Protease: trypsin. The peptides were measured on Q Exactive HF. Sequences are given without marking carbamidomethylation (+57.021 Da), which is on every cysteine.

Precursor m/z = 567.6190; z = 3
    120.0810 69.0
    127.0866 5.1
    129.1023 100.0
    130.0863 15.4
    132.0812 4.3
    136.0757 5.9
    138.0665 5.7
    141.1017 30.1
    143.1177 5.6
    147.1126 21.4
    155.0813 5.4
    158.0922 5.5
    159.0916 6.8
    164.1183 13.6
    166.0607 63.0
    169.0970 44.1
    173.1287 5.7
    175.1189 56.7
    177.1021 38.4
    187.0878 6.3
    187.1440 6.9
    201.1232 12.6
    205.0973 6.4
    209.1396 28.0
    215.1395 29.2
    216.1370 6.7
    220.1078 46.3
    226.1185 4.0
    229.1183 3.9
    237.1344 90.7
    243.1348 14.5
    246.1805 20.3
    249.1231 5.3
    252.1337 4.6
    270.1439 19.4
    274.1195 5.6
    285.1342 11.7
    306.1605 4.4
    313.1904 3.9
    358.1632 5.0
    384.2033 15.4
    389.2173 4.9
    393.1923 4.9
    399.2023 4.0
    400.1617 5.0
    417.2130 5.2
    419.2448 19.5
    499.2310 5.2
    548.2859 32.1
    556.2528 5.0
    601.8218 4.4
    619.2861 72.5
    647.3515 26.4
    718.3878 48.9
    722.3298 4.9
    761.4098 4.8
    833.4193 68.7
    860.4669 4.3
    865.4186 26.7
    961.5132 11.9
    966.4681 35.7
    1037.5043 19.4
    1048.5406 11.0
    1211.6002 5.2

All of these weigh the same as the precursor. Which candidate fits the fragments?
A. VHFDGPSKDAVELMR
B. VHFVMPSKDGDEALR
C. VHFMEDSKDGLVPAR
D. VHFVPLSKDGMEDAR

Select A (VHFDGPSKDAVELMR). Matched b and y ion counts: 15 for A, 3 for B, 3 for C and 4 for D.

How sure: 99%
Peak labels: {"y_1": 175.1189, "y_2": 306.1605, "y_3": 419.2448, "y_4": 548.2859, "y_5": 647.3515, "y_6": 718.3878, "y_7": 833.4193, "y_7^2+": 417.2130, "y_8": 961.5132, "y_9": 1048.5406, "y_11^2+": 601.8218, "b_2": 237.1344, "b_3": 384.2033, "b_4": 499.2310, "b_5": 556.2528, "y_1-NH3": 158.0922, "b_7-H2O": 722.3298, "a_2": 209.1396, "HFD internal": 400.1617, "imm(F)": 120.0810}